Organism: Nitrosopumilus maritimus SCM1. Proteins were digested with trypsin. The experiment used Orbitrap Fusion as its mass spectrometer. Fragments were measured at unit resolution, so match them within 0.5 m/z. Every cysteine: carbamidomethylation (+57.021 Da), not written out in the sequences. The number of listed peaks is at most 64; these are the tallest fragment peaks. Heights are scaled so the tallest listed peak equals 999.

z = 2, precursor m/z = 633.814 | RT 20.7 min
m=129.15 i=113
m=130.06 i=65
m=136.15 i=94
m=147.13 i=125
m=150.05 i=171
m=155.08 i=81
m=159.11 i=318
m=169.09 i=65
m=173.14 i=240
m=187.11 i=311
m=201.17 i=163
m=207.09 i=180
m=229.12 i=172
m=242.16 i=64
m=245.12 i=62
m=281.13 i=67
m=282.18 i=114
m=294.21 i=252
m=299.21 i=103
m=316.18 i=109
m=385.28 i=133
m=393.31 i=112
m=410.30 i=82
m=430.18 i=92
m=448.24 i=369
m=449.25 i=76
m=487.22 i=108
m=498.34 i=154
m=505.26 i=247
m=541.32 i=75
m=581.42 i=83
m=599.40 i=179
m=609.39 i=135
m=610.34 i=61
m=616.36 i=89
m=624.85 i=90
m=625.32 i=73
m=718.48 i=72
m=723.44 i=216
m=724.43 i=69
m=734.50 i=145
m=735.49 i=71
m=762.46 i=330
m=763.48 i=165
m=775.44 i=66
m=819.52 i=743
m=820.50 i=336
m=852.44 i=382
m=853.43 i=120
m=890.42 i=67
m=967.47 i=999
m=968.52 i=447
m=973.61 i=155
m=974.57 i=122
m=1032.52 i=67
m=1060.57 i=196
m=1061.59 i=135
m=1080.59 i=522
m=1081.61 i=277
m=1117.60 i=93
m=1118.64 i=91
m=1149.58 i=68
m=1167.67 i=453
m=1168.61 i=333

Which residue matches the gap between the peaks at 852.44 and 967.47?
Here the gap is 115.03, a match for aspartate (D) with its residue mass of 115.03.

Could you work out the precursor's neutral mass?
1265.613 Da, obtained as 2 × (m/z − 1.00728).

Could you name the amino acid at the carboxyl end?
Lysine (K)

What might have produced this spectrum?
  VSLDENSEVFK - high, 99%

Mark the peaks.
y1-H2O 129.15
y1 147.13
a2 159.11
b2-H2O 169.09
b2 187.11
b3-H2O 282.18
y2 294.21
y3 393.31
y4-NH3 505.26
y5 609.39
y5 13C 610.34
prec-H2O^2 624.85
y6 723.44
y6 13C 724.43
y7 852.44
y7 13C 853.43
y8 967.47
y8 13C 968.52
b9 973.61
b9 13C 974.57
y9 1080.59
y9 13C 1081.61
y10-H2O 1149.58
y10 1167.67
y10 13C 1168.61

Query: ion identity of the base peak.
Ion: y8. m/z: 967.47. Corresponds to the last 8 residues (DENSEVFK), charge 1+.

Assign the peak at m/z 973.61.
The identity of the m/z 973.61 peak is b9: the first 9 residues (VSLDENSEV), charge 1+.

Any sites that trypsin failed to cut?
Missed cleavages: none.